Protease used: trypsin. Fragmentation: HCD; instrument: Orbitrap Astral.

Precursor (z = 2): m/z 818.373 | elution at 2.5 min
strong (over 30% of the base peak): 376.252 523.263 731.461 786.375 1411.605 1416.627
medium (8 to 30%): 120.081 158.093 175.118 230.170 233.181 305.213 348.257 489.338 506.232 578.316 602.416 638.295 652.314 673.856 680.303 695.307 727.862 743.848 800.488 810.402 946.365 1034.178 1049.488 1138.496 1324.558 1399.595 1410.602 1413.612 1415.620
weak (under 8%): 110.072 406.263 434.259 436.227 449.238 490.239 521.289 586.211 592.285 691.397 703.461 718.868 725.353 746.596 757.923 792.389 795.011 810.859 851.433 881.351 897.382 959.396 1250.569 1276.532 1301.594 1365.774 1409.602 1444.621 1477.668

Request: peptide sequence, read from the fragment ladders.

The 2+ precursor ion, m/z 818.373, has neutral mass 1634.731 Da.

y series (read from the C-terminus; start 19.018, water plus a proton):
y1 175.118: +156.100 = R
y ion 436.227: +261.109 = a gap (could be F + N, in either order)
y ion 523.263: +87.036 = S
y ion 638.295: +115.032 = D
Intact peptide (MH+) less the final y ion: 997.44 = residues not identified by this step

From a start of one proton (1.007), the b ions read from the N-terminal end:
b1 434.259: +433.252 = E with the terminal +304.21
b2 521.289: +87.030 = S
b3 578.316: +57.027 = G
b4 691.397: +113.081 = L/I
b5 851.433: +160.036 = C(+57.02)

The complement of y 638.295 lies 147.02 from b 851.433: M(+15.99)

What the steps support is (tmtpro)-ESGLC(cam)M(ox)DS[261.109]R; they leave the rest open. Read L as L or I.

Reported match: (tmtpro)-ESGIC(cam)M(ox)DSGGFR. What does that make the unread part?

GGF weighs 261.111, for the gap of 261.109.
Whole peptide: calculated 1634.735 Da, measured 1634.731.

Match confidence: confident
Ions assigned:
parent-CH4SO^2+	786.375
y5	523.263
y1	175.118
b7-CH4SO	1049.488
imm. F	120.081
y6	638.295
b3	578.316
y5-NH3	506.232
cleaved tag	305.213
y11-CH4SO	1138.496
y1-NH3	158.093
b2	521.289
b4	691.397
b10-CH4SO	1250.569
b1	434.259
y4	436.227
a1	406.263
b5	851.433